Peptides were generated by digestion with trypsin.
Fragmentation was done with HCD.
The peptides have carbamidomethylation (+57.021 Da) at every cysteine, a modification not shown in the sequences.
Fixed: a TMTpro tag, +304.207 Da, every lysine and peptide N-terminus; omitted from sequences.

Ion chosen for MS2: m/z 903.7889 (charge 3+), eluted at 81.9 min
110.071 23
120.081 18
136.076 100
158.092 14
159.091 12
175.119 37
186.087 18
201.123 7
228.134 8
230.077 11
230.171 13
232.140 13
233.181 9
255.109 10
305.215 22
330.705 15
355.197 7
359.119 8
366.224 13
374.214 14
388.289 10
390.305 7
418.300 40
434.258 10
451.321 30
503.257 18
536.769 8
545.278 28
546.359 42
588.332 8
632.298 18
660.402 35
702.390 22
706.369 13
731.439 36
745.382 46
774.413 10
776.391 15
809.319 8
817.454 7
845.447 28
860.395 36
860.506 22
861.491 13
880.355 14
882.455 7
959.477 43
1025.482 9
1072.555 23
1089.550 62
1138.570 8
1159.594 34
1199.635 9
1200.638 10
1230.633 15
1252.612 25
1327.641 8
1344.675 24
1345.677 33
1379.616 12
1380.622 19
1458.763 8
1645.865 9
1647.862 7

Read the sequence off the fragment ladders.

Precursor at m/z 903.7889 and 3+, hence neutral mass 2708.345 Da.

y series (read from the C-terminus; start 19.018, water plus a proton):
y1 175.119: +156.101 = R
y3 374.214: +199.095 = possibly A + Q (order not shown)
y4 503.257: +129.043 = E
y5 632.298: +129.041 = E
y6 745.382: +113.084 = L/I
y8 959.477: +214.095 = possibly D + V (order not shown)
y9 1072.555: +113.078 = L/I
y10 1159.594: +87.039 = S
y11 1230.633: +71.039 = A
y12 1344.675: +114.042 = N
Remainder from the last y ion to MH+: 1364.68 = a gap that this step does not resolve

The b series goes from the N-terminus, and its starting value is a proton (1.007):
b1 418.300: +417.293 = L/I with the terminal +304.21
b2 546.359: +128.059 = Q
b3 660.402: +114.043 = N
b4 731.439: +71.037 = A
b? 1089.550: +358.111 = a gap that this step does not resolve
b? 1252.612: +163.062 = Y

The complement of y 1344.675 lies 113.07 from b 1252.612: L/I

From these steps alone: LQNA[358.111 Da]YLNASL[214.095 Da]LEE[199.095 Da]R. Each L may be isoleucine.

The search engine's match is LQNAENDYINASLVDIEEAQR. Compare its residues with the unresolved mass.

358.111 = END (calculated 358.112)
214.095 = VD (calculated 214.095)
199.095 = AQ (calculated 199.096)
Peptide mass: 2708.358 Da (calculated).

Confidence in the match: 90%
Ions assigned: 136.076 is imm(Y); 1089.550 is b7; 745.382 is y6; 959.477 is y8; 546.359 is b2; 418.300 is b1; 175.119 is y1; 731.439 is b4; 660.402 is b3; 1159.594 is y10; 1345.677 is y12 isotope; 1252.612 is b8; 1344.675 is y12; 1072.555 is y9; 305.215 is tag ion; 632.298 is y5; 186.087 is int. NA; 503.257 is y4; 1230.633 is y11; 374.214 is y3; 158.092 is y1-NH3; 230.077 is int. ND; 1025.482 is y18++; 359.119 is int. END; 1327.641 is y12-NH3; 228.134 is int. IN; 390.305 is a1; 201.123 is int. SL